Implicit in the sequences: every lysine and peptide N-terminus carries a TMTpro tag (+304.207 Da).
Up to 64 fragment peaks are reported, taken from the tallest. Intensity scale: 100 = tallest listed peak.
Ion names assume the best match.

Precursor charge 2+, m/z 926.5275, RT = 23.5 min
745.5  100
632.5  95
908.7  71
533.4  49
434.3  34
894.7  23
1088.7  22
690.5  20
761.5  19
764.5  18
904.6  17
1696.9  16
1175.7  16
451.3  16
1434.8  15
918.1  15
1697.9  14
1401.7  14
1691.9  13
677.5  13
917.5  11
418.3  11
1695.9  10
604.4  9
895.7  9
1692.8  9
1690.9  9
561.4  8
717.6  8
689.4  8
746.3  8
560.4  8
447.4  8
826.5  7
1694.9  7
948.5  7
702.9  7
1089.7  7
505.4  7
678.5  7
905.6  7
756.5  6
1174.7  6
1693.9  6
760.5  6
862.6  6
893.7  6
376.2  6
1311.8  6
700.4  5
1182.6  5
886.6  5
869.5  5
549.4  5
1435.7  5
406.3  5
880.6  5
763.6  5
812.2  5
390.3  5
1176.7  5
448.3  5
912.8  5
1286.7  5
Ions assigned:
390.3: a1
418.3: b1
434.3: y1-NH3
451.3: y1
549.4: b2
677.5: b3
678.5: y3
764.5: b4
886.6: y5-H2O
904.6: y5
905.6: y5 13C
917.5: prec-H2O^2
948.5: b6
1088.7: y7
1089.7: y7 13C
1174.7: b8
1175.7: y8
1176.7: y8 13C
1286.7: y9-NH3
1401.7: b10
1434.8: y10
1435.7: y10 13C
Plausible peptides:
  IMQSPSPENLK: very strong, 99%
PTMs: only the fixed ones
Formula: C69[13C]14H140N16[15N]4O24S
Share of listed intensity explained: 28%
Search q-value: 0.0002
Protein match: Midasin (MDN1, Q9NU22)
Protein's organism: Homo sapiens
Measured neutral mass: 1851.040 Da
Order not fixed by the main ion series: P5-S6, P7-E8, N9-L10

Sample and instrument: The specimen is from Homo sapiens. Recorded for this sample: strain: HEK293T; material: cultured cells; extract: AHA-labelled newly synthesized proteins, streptavidin enrichment. For digestion, trypsin was used. Fragment spectra were generated by CID and measured on Orbitrap Fusion Lumos. Fragment m/z values are accurate only to about 0.5.